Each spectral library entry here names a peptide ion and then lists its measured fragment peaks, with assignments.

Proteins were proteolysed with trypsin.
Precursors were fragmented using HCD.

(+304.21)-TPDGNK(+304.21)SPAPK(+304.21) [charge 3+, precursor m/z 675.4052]
110.072 = 146
136.076 = 41
174.153 = 42
175.119 = 68
230.170 = 478
232.177 = 60
233.181 = 113
248.194 = 43
305.215 = 331 cleaved tag
323.225 = 55
362.236 = 121
378.268 = 104 a1+
388.289 = 144
391.247 = 59
391.727 = 43
392.249 = 74
406.262 = 630 b1+
451.320 = 232 y1+
473.311 = 48
533.326 = 78
548.373 = 1000 y2+
562.352 = 56
597.362 = 42
611.360 = 85 b6++
618.343 = 241 b3+
619.408 = 74 y3+
645.870 = 48 b7-H2O++
654.874 = 120 b7++
691.407 = 38 internal-GNK(+304.21)S
703.936 = 129 y8++
716.463 = 459 y4+
724.922 = 52
731.915 = 39
738.920 = 82 b9++
789.407 = 62 b5+
803.496 = 166 y5+
806.433 = 45
809.976 = 176 y10++
810.477 = 190 y10++ iso1
816.456 = 48 internal-PDGNK(+304.21)
818.505 = 101
859.497 = 46
860.500 = 59
898.522 = 56
903.475 = 118
925.533 = 62
932.534 = 103
934.041 = 237
934.542 = 442
1071.577 = 67
1152.621 = 62
1193.716 = 41
1249.743 = 59
1250.742 = 67
1319.706 = 45
1320.707 = 51
1321.717 = 53
1461.814 = 60
1462.821 = 99
1693.927 = 47
1703.924 = 40
1704.936 = 60
1709.953 = 125
1711.955 = 147
Est. probability: 0.99

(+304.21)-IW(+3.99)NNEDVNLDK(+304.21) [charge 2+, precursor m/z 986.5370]
110.072 = 73
174.055 = 46
174.153 = 41
175.119 = 148
175.156 = 45
179.170 = 57
230.170 = 509
232.177 = 122
233.180 = 183
248.193 = 40
274.188 = 300
304.211 = 40
304.231 = 39
305.215 = 644 cleaved tag
323.226 = 111
388.288 = 214
390.304 = 523 a1+
418.299 = 902 b1+
435.326 = 270
450.319 = 48
451.320 = 1000 y1+
566.348 = 436 y2+
608.374 = 300 b2+
646.210 = 43
663.435 = 99
679.431 = 279 y3+
694.419 = 42 a3+
722.416 = 236 b3+
793.475 = 436 y4+
808.381 = 70
808.461 = 53 a4+
836.459 = 175 b4+
892.544 = 306 y5+
937.504 = 65 a5+
965.502 = 187 b5+
977.534 = 109 prec-H2O++
978.024 = 208 prec-NH3++
1007.572 = 178 y6+
1063.500 = 73 b6-NH3+
1080.528 = 539 b6+
1136.620 = 100 y7+
1151.599 = 47 a7+
1163.598 = 52
1164.601 = 58
1179.595 = 259 b7+
1250.664 = 110 y8+
1276.603 = 64 b8-NH3+
1293.645 = 198 b8+
1364.711 = 81 y9+
1366.636 = 42
1406.720 = 98 b9+
1504.718 = 67 b10-NH3+
1520.716 = 59
1521.749 = 204 b10+
1537.749 = 133 y10-NH3+
1554.768 = 159 y10+
1667.840 = 60
1742.874 = 64
1793.884 = 68
1796.894 = 54
1797.918 = 105
1810.913 = 119
1811.927 = 236
1814.931 = 295
Est. probability: 0.90

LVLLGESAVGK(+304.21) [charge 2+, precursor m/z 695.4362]
102.055 = 27 immonium E
110.072 = 104
120.081 = 26
136.076 = 44
171.113 = 51 internal-LG
175.119 = 32
185.165 = 303 a2+
187.072 = 47 internal-GE
199.181 = 118 internal-LL-CO
213.160 = 803 b2+
227.176 = 105 internal-LL
230.171 = 147
233.181 = 24
254.150 = 37
256.093 = 29 internal-GES-H2O
270.182 = 42
272.160 = 22
274.104 = 48 internal-GES
276.167 = 49
281.223 = 75
284.197 = 92 internal-LLG
300.156 = 115 internal-LGE
305.215 = 104 cleaved tag
323.225 = 38
326.244 = 326 b3+
327.130 = 41
331.194 = 37
338.199 = 30
345.141 = 37 internal-GESA
353.219 = 69
369.178 = 25
371.229 = 22
376.252 = 103
383.266 = 44 internal-VLLG
385.245 = 29
387.187 = 28 internal-LGES
388.289 = 56
399.224 = 36
413.240 = 70 internal-LLGE
418.299 = 27
439.329 = 22 b4+
444.209 = 22
451.321 = 255 y1+
458.225 = 34
466.253 = 66
466.303 = 38
467.287 = 23
484.312 = 28
507.339 = 31
508.342 = 1000 y2+
512.309 = 34
557.293 = 23
565.364 = 51
586.389 = 56
607.411 = 446 y3+
631.411 = 37
662.424 = 24
670.378 = 28
678.448 = 227 y4+
765.480 = 308 y5+
894.523 = 82 y6+
933.533 = 33 y7-H2O+
951.544 = 292 y7+
1064.630 = 65 y8+
Est. probability: 0.99